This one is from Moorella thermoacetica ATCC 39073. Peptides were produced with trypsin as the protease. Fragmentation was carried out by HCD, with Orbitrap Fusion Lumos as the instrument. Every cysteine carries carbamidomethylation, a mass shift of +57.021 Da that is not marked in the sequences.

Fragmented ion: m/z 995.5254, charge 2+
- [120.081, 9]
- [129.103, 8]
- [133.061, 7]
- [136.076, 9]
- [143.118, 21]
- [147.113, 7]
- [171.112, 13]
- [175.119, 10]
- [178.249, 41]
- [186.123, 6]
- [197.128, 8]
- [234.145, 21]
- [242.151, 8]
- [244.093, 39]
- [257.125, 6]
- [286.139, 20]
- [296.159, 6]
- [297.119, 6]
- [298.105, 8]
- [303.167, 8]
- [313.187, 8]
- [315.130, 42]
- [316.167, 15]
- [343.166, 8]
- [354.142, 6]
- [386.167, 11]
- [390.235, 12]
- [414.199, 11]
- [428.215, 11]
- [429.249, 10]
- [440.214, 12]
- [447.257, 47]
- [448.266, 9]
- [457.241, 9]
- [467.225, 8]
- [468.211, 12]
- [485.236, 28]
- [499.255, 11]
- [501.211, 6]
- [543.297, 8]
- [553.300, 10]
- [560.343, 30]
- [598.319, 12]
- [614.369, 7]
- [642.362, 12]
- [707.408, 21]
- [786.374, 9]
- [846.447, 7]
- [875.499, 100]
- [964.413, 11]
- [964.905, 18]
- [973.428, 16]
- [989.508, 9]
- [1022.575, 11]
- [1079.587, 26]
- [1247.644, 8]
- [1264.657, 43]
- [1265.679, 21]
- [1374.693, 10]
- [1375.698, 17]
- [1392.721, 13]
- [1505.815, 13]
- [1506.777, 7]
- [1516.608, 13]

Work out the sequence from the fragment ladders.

A precursor at m/z 995.5254 with charge 2+ means a neutral mass of 1989.036 Da.

Stepping through the y ions from the C-terminus, beginning from water plus a proton (19.018):
y1 147.113: +128.095 = K
y2 234.145: +87.032 = S
y ion 390.235: +156.090 = a gap (could be R, or G + V, in either order)
y ion 447.257: +57.022 = G
y ion 560.343: +113.086 = L/I
y ion 707.408: +147.065 = F
y ion 875.499: +168.091 = a gap (could be A + P, in either order)
y ion 1022.575: +147.076 = F
y ion 1079.587: +57.012 = G
y ion 1264.657: +185.070 = a gap (could be A + N, or G + Q, in either order)
y ion 1392.721: +128.064 = Q
y ion 1505.815: +113.094 = L/I
From: last y ion; to: whole peptide (MH+); difference: 484.23 = a gap, left open

b ladder, starting at 1.007 for a proton, read from the N-terminus:
b2 171.112: +170.105 = a gap (could be A + V, or G + L/I, in either order)
b3 286.139: +115.027 = D
b4 414.199: +128.060 = Q
b5 485.236: +71.037 = A
b6 598.319: +113.083 = L/I

That gives {170.105}DQALQ{185.070}GF{168.091}FLG{156.090}SK; these steps do not settle the rest. Any L could be I.

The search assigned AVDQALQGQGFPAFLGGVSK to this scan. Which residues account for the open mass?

170.105 Da is AV, whose residues add up to 170.106.
185.070 Da is GQ, whose residues add up to 185.080.
168.091 Da is PA, whose residues add up to 168.090.
156.090 Da is GV, whose residues add up to 156.090.
Calculated mass 1989.032 Da; observed 1989.036 Da.

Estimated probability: 0.99
Fragment annotation:
m/z 120.081: imm F
m/z 129.103: y1-H2O
m/z 143.118: a2
m/z 147.113: y1
m/z 171.112: b2
m/z 234.145: y2
m/z 242.151: int. LQ
m/z 244.093: int. DQ
m/z 286.139: b3
m/z 313.187: int. QAL
m/z 315.130: int. DQA
m/z 316.167: int. FPA
m/z 390.235: y4
m/z 414.199: b4
m/z 428.215: int. DQAL
m/z 429.249: y5-H2O
m/z 447.257: y5
m/z 457.241: a5
m/z 467.225: b5-H2O
m/z 468.211: b5-NH3
m/z 485.236: b5
m/z 543.297: int. PAFLGG
m/z 560.343: y6
m/z 598.319: b6
m/z 707.408: y7
m/z 875.499: y9
m/z 1022.575: y10
m/z 1079.587: y11
m/z 1247.644: y13-NH3
m/z 1264.657: y13
m/z 1375.698: y14-NH3
m/z 1392.721: y14
m/z 1505.815: y15